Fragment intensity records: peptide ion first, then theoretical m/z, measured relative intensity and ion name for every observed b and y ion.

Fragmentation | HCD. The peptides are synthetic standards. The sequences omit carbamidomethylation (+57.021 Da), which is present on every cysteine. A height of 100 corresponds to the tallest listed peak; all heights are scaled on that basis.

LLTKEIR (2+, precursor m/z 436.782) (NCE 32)
175.12, 17 y1
227.18, 14 b2
273.17, 5 y4^2+
288.20, 22 y2
323.70, 15 y5^2+
328.22, 1 b3
380.24, 15 y6^2+
417.25, 17 y3
545.34, 24 y4
646.39, 100 y5
759.47, 19 y6

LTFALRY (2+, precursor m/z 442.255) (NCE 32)
182.08, 4 y1
215.14, 13 b2
338.18, 4 y2
362.21, 2 b3
433.24, 1 b4
522.30, 44 y4
669.37, 100 y5
770.42, 45 y6

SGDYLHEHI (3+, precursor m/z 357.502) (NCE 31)
132.10, 61 y1
145.06, 41 b2
260.09, 21 b3
268.13, 20 y4^2+
269.16, 100 y2
324.68, 32 y5^2+
398.20, 35 y3
406.21, 30 y6^2+
463.72, 25 y7^2+
492.23, 34 y8^2+
535.26, 81 y4
648.35, 47 y5
811.41, 15 y6

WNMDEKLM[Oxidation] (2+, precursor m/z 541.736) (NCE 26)
166.05, 76 y1
279.14, 14 y2
301.13, 51 b2
391.67, 3 y6^2+
407.23, 18 y3
432.17, 7 b3
448.70, 2 y7^2+
459.21, 2 b7^2+
536.27, 30 y4
547.20, 2 b4
651.30, 56 y5
782.34, 100 y6
896.39, 50 y7
917.42, 28 b7

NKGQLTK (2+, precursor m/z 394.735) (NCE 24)
147.11, 25 y1
243.15, 9 b2
248.16, 12 y2
321.68, 2 b6^2+
337.71, 26 y6^2+
361.24, 5 y3
428.23, 4 b4
489.30, 4 y4
541.31, 6 b5
546.32, 100 y5
642.36, 8 b6
674.42, 10 y6